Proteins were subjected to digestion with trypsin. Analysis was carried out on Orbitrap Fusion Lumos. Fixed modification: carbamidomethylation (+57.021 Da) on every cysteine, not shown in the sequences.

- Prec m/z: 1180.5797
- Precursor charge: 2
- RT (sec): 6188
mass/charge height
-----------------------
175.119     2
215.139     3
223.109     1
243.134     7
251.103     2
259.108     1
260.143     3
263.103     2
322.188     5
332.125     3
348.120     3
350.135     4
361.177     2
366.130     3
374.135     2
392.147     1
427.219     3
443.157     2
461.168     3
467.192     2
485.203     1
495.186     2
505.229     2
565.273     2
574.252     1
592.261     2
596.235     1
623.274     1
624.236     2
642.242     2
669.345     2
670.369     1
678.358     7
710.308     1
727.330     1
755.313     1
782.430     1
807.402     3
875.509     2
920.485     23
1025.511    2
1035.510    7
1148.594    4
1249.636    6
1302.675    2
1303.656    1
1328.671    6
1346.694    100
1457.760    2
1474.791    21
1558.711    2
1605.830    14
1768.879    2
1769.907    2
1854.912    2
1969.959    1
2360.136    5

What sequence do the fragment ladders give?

With a charge of 2+, the precursor at m/z 1180.5797 amounts to 2359.145 Da as a neutral molecule.

Take water plus a proton (19.018) as the start and read the y series from the C-terminus:
y1 175.119: +156.101 = R
y2 322.188: +147.069 = F
y4 565.273: +243.085 = a gap that fits D + Q, or E + N, or G + W (order open)
y5 678.358: +113.085 = L/I
y6 807.402: +129.044 = E
y7 920.485: +113.083 = L/I
y8 1035.510: +115.025 = D
y9 1148.594: +113.084 = L/I
y10 1249.636: +101.042 = T
y11 1346.694: +97.058 = P
y12 1474.791: +128.097 = K
y13 1605.830: +131.039 = M
y14 1768.879: +163.049 = Y
From the final y ion to the full peptide (MH+): 591.27 = an unresolved gap

b series from the N-terminal end, starting value H+ (1.007):
b2 243.134: +242.127 = a gap that fits E + L/I, or K + N (order open)
b4 505.229: +262.095 = a gap that fits D + F, or M + M (order open)
b5 592.261: +87.032 = S

From these steps alone: (242.127 Da)(262.095 Da)SYMKPTLDLEL(243.085 Da)FR. Read L as L or I.

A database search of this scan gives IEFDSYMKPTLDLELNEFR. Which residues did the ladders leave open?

- IE: calculated 242.127, observed 242.127
- FD: calculated 262.095, observed 262.095
- NE: calculated 243.086, observed 243.085
Total: 2359.141 Da calculated, 2359.145 Da from the precursor.

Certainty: 0.99
Interpreted peaks:
1346.694: y11
920.485: y7
1474.791: y12
1605.830: y13
243.134: b2
1035.510: y8
678.358: y5
1249.636: y10
322.188: y2
2360.136: precursor
350.135: int. FDS
1148.594: y9
427.219: int. PTLD
332.125: int. FDS-H2O
260.143: int. MK
807.402: y6
366.130: int. DSY
215.139: a2
348.120: int. DSY-H2O
175.119: y1
251.103: int. SY
1768.879: y14
374.135: int. EFD-H2O
565.273: y4
505.229: b4
1457.760: y12-NH3
669.345: int. PTLDLE
263.103: int. FD
592.261: b5
392.147: int. EFD
574.252: b5-H2O
223.109: int. SY-CO